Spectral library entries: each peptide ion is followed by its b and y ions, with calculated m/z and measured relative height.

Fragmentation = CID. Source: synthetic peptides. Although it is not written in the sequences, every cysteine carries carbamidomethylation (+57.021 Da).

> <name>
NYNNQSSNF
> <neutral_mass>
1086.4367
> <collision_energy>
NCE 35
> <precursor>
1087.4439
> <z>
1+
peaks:
367.161 0.01 = y3
392.156 0.06 = b3
454.193 0.07 = y4
506.199 0.18 = b4
582.252 0.33 = y5
634.258 0.86 = b5
696.295 0.54 = y6
721.290 0.40 = b6
808.322 0.36 = b7
810.338 0.69 = y7
922.365 1.00 = b8
973.401 0.38 = y8

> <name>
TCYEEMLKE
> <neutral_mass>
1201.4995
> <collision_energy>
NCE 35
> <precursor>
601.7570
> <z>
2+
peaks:
260.644 0.01 = y4++
262.086 0.32 = b2
276.155 0.32 = y2
325.165 0.01 = y5++
389.239 0.09 = y3
425.149 0.11 = b3
520.280 0.13 = y4
528.230 0.40 = b8++
551.233 0.15 = y8++
554.192 0.10 = b4
649.323 0.14 = y5
683.234 0.07 = b5
778.365 0.25 = y6
814.275 0.13 = b6
927.359 0.76 = b7
941.428 1.00 = y7
1055.454 0.22 = b8
1101.459 0.02 = y8

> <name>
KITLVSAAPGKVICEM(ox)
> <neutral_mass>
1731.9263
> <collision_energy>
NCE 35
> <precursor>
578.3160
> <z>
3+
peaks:
166.053 0.02 = y1
242.186 0.01 = b2
278.197 0.01 = b5++
295.096 0.04 = y2
343.234 0.02 = b3
357.231 0.08 = b7++
392.750 0.25 = b8++
398.191 0.01 = y6++
426.701 0.01 = y7++
441.276 0.02 = b9++
455.126 0.27 = y3
456.318 0.08 = b4
475.228 1.00 = y8++
510.746 0.09 = y9++
533.835 0.03 = b11++
546.265 0.06 = y10++
555.386 0.10 = b5
568.211 0.04 = y4
583.369 0.01 = b12++
589.781 0.02 = y11++
639.315 0.01 = y12++
639.911 0.37 = b13++
642.419 0.03 = b6
667.279 0.05 = y5
713.456 0.26 = b7
719.926 0.17 = b14++
746.381 0.03 = y14++
784.447 0.81 = b15++
784.493 0.81 = b8
795.374 0.01 = y6
802.923 0.02 = y15++
852.395 0.04 = y7
881.545 0.01 = b9
938.567 0.01 = b10
949.448 0.42 = y8
1020.485 0.01 = y9
1066.662 0.01 = b11
1178.554 0.01 = y11

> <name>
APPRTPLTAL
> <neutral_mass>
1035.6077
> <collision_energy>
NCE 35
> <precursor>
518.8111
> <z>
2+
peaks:
169.097 0.05 = b2
203.139 0.07 = y2
262.153 0.01 = b5++
266.150 0.01 = b3
304.187 0.04 = y3
310.679 0.01 = b6++
367.221 0.02 = b7++
386.240 0.01 = y7++
417.745 0.28 = b8++
422.251 0.04 = b4
434.766 0.06 = y8++
453.264 1.00 = b9++
483.293 0.23 = y9++
514.324 0.01 = y5
523.299 0.01 = b5
615.371 0.03 = y6
620.352 0.01 = b6
733.436 0.16 = b7
771.472 0.01 = y7
834.483 0.18 = b8
868.525 0.44 = y8
905.520 0.06 = b9
965.578 0.01 = y9

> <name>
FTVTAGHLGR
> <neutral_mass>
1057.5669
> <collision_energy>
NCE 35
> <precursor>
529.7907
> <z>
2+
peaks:
175.119 0.05 = y1
232.140 0.20 = y2
249.123 0.20 = b2
270.156 0.07 = y5++
305.675 0.05 = y6++
345.224 0.18 = y3
348.192 0.02 = b3
356.198 0.32 = y7++
405.733 1.00 = y8++
414.224 0.03 = b8++
449.239 0.12 = b4
456.257 0.32 = y9++
482.283 0.27 = y4
539.305 1.00 = y5
577.298 0.03 = b6
610.342 0.60 = y6
711.390 0.97 = y7
714.357 0.08 = b7
810.458 0.54 = y8
827.441 0.11 = b8
884.462 0.06 = b9
911.506 0.09 = y9

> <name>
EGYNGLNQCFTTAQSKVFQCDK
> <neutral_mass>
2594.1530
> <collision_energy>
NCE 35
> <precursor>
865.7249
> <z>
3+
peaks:
262.140 0.01 = y2
349.152 0.01 = y5++
350.135 0.02 = b3
422.170 0.03 = y3
462.734 0.03 = y7++
464.178 0.02 = b4
506.250 0.06 = y8++
521.199 0.01 = b5
550.229 0.03 = y4
570.279 0.06 = y9++
605.798 0.09 = y10++
634.283 0.03 = b6
656.322 0.12 = y11++
697.297 0.10 = y5
706.846 0.17 = y12++
748.326 0.03 = b7
780.380 0.24 = y13++
796.366 0.07 = y6
860.395 0.01 = y14++
876.385 0.02 = b8
900.404 0.01 = b16++
924.424 0.40 = y15++
924.461 0.40 = y7
949.939 0.02 = b17++
981.446 1.00 = y16++
1011.493 0.04 = y8
1023.473 0.02 = b18++
1036.415 0.01 = b9
1037.988 0.22 = y17++
1066.499 0.65 = y18++
1087.502 0.01 = b19++
1123.520 0.22 = y19++
1139.551 0.02 = y9
1167.518 0.02 = b20++
1183.484 0.01 = b10
1205.052 0.02 = y20++
1210.589 0.02 = y10
1225.031 0.02 = b21++
1233.562 0.02 = y21++
1284.531 0.01 = b11
1311.636 0.02 = y11
1385.579 0.01 = b12
1412.684 0.01 = y12
1456.616 0.01 = b13
1559.752 0.01 = y13
1584.675 0.01 = b14

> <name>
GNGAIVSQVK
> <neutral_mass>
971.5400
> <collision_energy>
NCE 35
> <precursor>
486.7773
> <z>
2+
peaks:
147.113 0.05 = y1
172.072 0.04 = b2
229.093 0.05 = b3
246.181 0.06 = y2
280.674 0.01 = y5++
300.130 0.14 = b4
337.216 0.02 = y6++
374.240 0.10 = y3
401.245 0.10 = y8++
413.214 0.24 = b5
458.267 0.07 = y9++
461.272 0.48 = y4
512.283 0.12 = b6
560.340 1.00 = y5
599.315 0.05 = b7
673.424 0.62 = y6
727.373 0.05 = b8
744.461 0.08 = y7
801.483 0.15 = y8
826.442 0.13 = b9

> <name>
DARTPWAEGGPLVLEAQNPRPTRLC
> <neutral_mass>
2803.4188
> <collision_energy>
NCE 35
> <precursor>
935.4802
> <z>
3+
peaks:
292.133 0.01 = y2
343.172 0.06 = b3
364.180 0.01 = b6++
444.220 0.05 = b4
448.234 0.02 = y3
450.248 0.08 = y7++
464.220 0.01 = b8++
507.269 0.02 = y8++
521.241 0.01 = b10++
541.273 0.01 = b5
549.281 0.01 = y4
569.767 0.04 = b11++
571.298 0.02 = y9++
606.817 0.59 = y10++
626.309 0.05 = b12++
646.334 0.24 = y5
671.338 0.04 = y11++
675.844 0.06 = b13++
727.352 0.07 = b6
727.880 0.07 = y12++
732.386 0.04 = b14++
777.414 0.05 = y13++
796.907 0.02 = b15++
798.389 0.06 = b7
832.426 0.05 = b16++
882.483 1.00 = y15++
896.455 0.05 = b17++
910.994 0.10 = y16++
927.432 0.08 = b8
939.504 0.20 = y17++
953.476 0.01 = b18++
984.453 0.04 = b9
1004.026 0.24 = y18++
1013.531 0.03 = y8
1039.544 0.32 = y19++
1041.475 0.12 = b10
1080.053 0.14 = b20++
1128.580 0.02 = b21++
1132.584 0.14 = y20++
1138.528 0.02 = b11
1141.589 0.01 = y9
1179.104 0.03 = b22++
1181.110 0.94 = y21++
1212.627 0.03 = y10
1231.634 0.39 = y22++
1251.612 0.05 = b12
1309.685 0.01 = y23++
1313.696 0.01 = b24++
1341.669 0.01 = y11
1350.680 0.07 = b13
1454.753 0.01 = y12
1463.764 0.03 = b14
1592.807 0.11 = b15
1663.844 0.02 = b16
1666.906 0.01 = y14
1791.902 0.02 = b17
1878.001 0.01 = y17
1905.945 0.03 = b18

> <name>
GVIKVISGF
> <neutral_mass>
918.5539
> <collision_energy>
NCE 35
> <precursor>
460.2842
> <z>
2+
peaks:
157.097 0.10 = b2
166.086 0.29 = y1
223.108 0.19 = y2
249.176 0.01 = b5++
270.181 0.09 = b3
305.718 0.01 = b6++
310.140 0.73 = y3
325.697 0.01 = y6++
377.745 0.02 = b8++
382.239 0.27 = y7++
398.276 0.07 = b4
423.224 0.10 = y4
431.773 0.04 = y8++
497.345 0.08 = b5
522.292 0.12 = y5
610.429 1.00 = b6
650.387 0.25 = y6
697.461 0.26 = b7
754.482 0.23 = b8
763.471 0.60 = y7